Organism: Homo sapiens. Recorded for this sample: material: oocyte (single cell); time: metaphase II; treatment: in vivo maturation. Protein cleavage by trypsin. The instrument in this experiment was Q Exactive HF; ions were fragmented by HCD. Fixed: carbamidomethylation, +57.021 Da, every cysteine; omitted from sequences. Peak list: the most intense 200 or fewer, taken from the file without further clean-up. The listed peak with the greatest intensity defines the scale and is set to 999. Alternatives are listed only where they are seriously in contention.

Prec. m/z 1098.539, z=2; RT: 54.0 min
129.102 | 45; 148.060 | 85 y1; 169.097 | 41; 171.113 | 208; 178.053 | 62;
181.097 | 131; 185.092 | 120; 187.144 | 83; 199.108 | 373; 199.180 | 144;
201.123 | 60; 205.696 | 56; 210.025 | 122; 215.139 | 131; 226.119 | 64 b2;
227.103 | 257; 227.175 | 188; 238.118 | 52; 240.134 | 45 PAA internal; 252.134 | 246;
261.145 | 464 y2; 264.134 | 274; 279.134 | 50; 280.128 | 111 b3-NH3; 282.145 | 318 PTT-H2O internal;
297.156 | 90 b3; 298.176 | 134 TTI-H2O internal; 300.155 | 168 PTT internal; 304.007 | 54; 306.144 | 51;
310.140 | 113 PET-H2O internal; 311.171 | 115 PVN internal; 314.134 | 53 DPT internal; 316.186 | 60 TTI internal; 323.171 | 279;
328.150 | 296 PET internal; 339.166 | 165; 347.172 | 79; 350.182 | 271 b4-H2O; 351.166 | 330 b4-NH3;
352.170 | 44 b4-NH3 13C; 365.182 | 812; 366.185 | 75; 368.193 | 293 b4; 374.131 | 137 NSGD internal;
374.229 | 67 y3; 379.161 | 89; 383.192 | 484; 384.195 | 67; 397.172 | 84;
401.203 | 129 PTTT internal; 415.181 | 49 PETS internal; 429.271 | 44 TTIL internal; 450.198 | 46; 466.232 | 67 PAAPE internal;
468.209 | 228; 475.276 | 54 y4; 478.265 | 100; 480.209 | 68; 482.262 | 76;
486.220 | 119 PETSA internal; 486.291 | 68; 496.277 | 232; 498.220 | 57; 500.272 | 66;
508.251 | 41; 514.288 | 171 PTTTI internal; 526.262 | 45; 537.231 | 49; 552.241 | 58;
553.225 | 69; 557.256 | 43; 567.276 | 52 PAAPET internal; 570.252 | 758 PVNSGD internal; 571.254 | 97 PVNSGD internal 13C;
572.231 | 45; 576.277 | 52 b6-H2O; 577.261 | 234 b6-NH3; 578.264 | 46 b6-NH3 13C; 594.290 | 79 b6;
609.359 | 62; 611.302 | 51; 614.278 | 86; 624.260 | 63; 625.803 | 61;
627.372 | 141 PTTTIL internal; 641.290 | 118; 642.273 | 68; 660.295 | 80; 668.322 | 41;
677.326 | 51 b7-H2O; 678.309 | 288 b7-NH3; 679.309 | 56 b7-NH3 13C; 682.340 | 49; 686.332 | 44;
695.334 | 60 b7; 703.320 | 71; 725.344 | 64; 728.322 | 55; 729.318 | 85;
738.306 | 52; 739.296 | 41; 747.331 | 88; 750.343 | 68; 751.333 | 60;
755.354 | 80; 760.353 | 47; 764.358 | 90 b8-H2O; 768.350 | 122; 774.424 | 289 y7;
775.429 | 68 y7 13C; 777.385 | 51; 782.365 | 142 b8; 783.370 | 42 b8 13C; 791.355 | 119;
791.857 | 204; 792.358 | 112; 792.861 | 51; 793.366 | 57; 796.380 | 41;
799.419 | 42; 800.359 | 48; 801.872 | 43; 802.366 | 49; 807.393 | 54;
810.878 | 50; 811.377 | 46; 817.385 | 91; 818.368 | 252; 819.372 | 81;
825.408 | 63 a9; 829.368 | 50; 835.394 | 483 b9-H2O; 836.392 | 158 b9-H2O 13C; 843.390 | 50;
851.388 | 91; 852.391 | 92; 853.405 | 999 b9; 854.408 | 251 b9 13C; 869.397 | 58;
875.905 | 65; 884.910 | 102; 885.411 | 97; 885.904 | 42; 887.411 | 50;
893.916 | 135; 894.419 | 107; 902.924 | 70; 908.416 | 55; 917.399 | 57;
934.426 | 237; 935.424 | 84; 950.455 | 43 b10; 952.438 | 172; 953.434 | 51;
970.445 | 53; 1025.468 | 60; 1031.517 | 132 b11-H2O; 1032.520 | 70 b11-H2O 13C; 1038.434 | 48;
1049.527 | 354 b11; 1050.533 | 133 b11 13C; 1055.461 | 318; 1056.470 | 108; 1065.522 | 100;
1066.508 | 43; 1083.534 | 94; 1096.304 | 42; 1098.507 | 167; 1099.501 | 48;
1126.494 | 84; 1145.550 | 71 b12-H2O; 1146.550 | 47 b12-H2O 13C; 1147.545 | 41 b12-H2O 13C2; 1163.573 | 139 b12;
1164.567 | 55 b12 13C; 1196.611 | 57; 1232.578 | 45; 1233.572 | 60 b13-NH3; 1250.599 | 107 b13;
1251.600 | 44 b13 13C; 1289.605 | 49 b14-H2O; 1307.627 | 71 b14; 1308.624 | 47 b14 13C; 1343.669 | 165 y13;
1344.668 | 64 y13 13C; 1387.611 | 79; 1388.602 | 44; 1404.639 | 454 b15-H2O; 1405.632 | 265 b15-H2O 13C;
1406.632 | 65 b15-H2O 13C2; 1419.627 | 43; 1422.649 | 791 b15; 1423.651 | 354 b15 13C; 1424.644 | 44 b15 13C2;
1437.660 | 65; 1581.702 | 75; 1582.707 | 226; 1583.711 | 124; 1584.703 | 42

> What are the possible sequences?
QPAAPETSAPVNSGDPTTTILE
Probability: 99%

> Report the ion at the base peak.
You are looking at b9 at m/z 853.405, which corresponds to the first 9 residues (QPAAPETSA), charge 1+.

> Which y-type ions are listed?
y1, y2, y3, y4, y7 and y13.

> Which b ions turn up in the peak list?
b2, b3, b4, b6, b7, b8, b9, b10, b11, b12, b13, b14 and b15.

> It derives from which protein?
Y-box-binding protein 2 (YBX2, Q9Y2T7), residues 343 to 364.